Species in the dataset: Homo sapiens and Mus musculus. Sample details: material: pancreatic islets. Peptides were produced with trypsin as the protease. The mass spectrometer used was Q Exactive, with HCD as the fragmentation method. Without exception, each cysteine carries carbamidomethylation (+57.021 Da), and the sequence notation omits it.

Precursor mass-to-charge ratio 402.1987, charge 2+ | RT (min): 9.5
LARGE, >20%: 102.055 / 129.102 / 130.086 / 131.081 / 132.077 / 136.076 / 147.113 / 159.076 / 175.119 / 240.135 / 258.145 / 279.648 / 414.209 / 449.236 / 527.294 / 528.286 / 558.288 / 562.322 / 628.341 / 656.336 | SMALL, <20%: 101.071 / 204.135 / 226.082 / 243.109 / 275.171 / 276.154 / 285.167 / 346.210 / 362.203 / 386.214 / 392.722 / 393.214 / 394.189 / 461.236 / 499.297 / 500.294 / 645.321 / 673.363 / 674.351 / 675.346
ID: SASPDAAGK, 0.99
Modifications: none
Precursor error: +0.9 ppm
Explained intensity: 42%
Annotation: 129.102 is y1-H2O | 130.086 is y1-NH3 | 131.081 is a2 | 147.113 is y1 | 159.076 is b2 | 204.135 is y2 | 258.145 is y3-NH3 | 275.171 is y3 | 279.648 is y6++ | 346.210 is y4 | 461.236 is y5 | 558.288 is y6 | 645.321 is y7